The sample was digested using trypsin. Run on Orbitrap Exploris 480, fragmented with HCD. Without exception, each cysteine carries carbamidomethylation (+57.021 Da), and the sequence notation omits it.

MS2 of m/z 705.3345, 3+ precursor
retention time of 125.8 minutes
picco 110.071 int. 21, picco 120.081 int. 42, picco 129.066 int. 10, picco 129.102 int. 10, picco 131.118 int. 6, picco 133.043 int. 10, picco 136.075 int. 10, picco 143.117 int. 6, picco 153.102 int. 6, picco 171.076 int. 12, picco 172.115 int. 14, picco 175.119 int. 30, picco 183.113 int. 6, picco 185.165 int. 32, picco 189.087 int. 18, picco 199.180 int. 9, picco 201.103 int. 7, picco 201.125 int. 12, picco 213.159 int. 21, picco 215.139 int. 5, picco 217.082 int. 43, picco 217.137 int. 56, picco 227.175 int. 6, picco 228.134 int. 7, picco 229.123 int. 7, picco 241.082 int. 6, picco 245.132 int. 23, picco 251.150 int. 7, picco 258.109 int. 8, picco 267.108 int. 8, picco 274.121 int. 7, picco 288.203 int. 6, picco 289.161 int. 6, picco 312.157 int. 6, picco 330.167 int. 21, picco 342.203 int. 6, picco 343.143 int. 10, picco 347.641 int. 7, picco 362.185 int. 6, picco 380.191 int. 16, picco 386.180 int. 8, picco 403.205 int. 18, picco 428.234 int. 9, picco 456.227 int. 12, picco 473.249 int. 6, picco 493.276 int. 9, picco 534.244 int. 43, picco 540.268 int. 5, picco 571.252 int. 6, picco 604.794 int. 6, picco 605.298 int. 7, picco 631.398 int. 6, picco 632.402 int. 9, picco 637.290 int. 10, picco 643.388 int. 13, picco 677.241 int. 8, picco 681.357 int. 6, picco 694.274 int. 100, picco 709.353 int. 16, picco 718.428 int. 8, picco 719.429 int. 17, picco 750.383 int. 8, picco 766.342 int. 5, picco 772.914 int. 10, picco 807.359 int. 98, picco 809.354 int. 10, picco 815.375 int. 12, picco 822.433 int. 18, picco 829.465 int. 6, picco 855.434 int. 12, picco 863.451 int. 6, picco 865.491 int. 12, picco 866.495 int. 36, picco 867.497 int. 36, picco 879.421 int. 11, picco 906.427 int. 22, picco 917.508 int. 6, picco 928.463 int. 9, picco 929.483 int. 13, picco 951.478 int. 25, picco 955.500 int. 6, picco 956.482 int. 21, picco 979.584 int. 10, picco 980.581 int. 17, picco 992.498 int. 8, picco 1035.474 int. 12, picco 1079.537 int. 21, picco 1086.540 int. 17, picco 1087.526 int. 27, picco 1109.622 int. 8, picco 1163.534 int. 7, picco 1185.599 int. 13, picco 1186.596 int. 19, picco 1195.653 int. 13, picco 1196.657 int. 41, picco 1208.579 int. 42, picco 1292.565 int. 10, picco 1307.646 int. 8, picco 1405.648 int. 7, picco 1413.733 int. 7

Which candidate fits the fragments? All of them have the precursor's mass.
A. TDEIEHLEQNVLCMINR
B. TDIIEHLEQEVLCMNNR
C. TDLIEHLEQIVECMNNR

B, peptide TDIIEHLEQEVLCMNNR. The number of matched b and y ions is 3 for A, 22 for B and 17 for C.

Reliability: very strong
Identified fragments: y1 175.119; y2 289.161; y3 403.205; y4 534.244; y5 694.274; y5++ 347.641; y6 807.359; y7 906.427; y8 1035.474; y9 1163.534; y10 1292.565; y11 1405.648; b2 217.082; b3 330.167; b6 709.353; b7 822.433; b8 951.478; b9 1079.537; b9++ 540.268; b10 1208.579; b10++ 604.794; b11 1307.646; y3-NH3 386.180; b3-H2O 312.157; a2 189.087; a6 681.357; int VL-CO 185.165; int II-CO 199.180; int VL 213.159; int II 227.175; int HL 251.150; int EQ 258.109; int EH 267.108; int LC 274.121; int DII 342.203; int IEH-H2O 362.185; int IEH 380.191; int IIEH 493.276; imm(H) 110.071; imm(C(cam)) 133.043; b10++ M+1 605.298